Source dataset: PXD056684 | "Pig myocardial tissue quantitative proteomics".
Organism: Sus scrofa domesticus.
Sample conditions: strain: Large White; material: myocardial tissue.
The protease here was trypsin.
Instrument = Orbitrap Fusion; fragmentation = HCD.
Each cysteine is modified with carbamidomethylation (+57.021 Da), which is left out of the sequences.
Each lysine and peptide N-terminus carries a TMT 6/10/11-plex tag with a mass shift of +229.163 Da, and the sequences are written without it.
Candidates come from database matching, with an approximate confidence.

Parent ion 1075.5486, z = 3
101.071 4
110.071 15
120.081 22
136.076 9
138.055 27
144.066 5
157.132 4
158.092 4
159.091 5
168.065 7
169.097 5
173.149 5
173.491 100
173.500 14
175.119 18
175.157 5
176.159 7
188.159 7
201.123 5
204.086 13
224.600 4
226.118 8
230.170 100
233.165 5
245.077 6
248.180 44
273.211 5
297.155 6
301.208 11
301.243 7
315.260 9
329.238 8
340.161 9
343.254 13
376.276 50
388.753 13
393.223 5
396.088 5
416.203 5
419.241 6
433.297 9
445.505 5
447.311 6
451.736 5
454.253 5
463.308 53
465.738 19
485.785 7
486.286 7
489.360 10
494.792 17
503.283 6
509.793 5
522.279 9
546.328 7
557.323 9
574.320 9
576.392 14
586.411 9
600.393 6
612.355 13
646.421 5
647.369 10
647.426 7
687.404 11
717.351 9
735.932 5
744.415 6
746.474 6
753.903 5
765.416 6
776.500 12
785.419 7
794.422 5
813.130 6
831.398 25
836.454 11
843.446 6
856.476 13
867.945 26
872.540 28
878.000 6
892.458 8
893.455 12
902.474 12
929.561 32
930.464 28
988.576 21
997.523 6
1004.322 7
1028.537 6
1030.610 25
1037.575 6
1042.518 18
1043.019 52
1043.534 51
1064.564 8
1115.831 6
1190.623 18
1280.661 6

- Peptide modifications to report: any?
  Yes; oxidation on M15.

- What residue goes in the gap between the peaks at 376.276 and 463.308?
  The gap amounts to 87.032; the matching residue is serine (S) at residue mass 87.032.

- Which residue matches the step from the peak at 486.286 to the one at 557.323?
  The match is alanine (A): gap 71.037, residue mass 71.037.

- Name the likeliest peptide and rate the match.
  QGAACNVLFLNSVDM[Oxidation]ESLTGPQAISK, 0.90

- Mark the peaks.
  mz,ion
101.071,immonium Q
120.081,immonium F
230.170,cleaved tag
297.155,PQA internal
376.276,y1
463.308,y2
486.286,b3
557.323,b4
576.392,y3
647.426,y4
717.351,b5
753.903,y12²⁺
831.398,b6
872.540,y6
902.474,a7
929.561,y7
930.464,b7
1030.610,y8
1190.623,b9

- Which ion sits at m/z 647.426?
  m/z 647.426 is due to y4, that is, the last 4 residues (AISK), charge 1+.

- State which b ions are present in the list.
  b3, b4, b5, b6, b7 and b9.